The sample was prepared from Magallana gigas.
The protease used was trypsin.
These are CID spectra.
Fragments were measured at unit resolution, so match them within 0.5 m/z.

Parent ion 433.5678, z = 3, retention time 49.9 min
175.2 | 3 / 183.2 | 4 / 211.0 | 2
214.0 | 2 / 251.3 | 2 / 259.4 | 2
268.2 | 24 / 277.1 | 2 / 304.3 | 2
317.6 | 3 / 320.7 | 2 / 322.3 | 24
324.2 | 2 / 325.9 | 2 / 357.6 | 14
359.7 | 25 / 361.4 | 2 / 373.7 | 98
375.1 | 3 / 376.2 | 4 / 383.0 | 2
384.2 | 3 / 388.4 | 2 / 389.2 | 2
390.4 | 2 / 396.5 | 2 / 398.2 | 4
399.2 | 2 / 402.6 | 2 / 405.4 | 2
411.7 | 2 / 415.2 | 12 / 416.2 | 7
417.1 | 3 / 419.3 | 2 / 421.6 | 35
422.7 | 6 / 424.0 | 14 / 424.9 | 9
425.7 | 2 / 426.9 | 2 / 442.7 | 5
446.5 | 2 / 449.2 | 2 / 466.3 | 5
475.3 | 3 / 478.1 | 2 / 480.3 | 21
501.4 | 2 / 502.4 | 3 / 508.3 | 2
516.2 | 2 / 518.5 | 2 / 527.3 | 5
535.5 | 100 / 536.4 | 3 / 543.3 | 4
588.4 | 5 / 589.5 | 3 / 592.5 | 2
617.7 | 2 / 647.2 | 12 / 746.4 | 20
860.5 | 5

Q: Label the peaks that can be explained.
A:
m/z 175.2: y1
m/z 268.2: b3-H2O or y4++
m/z 322.3: y2
m/z 357.6: y9+++
m/z 415.2: b4
m/z 480.3: b9-H2O++
m/z 535.5: y4 or y9++
m/z 746.4: b7-H2O

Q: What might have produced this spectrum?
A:
* EVGEHLVNVFR	99%